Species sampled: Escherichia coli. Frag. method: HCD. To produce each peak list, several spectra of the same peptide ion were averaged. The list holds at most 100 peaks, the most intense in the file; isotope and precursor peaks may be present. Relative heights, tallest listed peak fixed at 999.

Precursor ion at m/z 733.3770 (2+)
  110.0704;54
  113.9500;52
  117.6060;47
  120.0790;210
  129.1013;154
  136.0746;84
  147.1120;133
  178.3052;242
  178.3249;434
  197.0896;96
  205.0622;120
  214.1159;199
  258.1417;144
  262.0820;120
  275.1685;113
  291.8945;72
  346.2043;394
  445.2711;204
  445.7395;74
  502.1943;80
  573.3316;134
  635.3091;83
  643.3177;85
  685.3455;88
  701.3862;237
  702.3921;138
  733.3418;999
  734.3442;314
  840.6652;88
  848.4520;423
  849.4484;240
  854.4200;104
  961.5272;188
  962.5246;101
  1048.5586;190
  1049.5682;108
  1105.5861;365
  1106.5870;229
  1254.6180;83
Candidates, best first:
  VNM[Oxidation]GSLFQQVAQK	99%
Chemical formula: C63H104N18O20S
Monoisotopic mass: 1464.7395 Da
Explained intensity: 59%
Source protein: Chaperone protein Skp (skp, P0AEU7)
Position in protein: 27-39
Order taken from the database: V1-N2
Assigned peaks: {"120.0790": "immonium F", "129.1013": "y1-18", "147.1120": "y1", "197.0896": "b2-17", "205.0622": "internal M[Oxidation]G", "214.1159": "b2", "258.1417": "y2-17", "262.0820": "internal NM[Oxidation]", "275.1685": "y2", "346.2043": "y3", "445.2711": "y4", "573.3316": "y5", "701.3862": "y6", "702.3921": "y6+i", "848.4520": "y7", "849.4484": "y7+i", "961.5272": "y8", "962.5246": "y8+i", "1048.5586": "y9", "1049.5682": "y9+i", "1105.5861": "y10", "1106.5870": "y10+i"}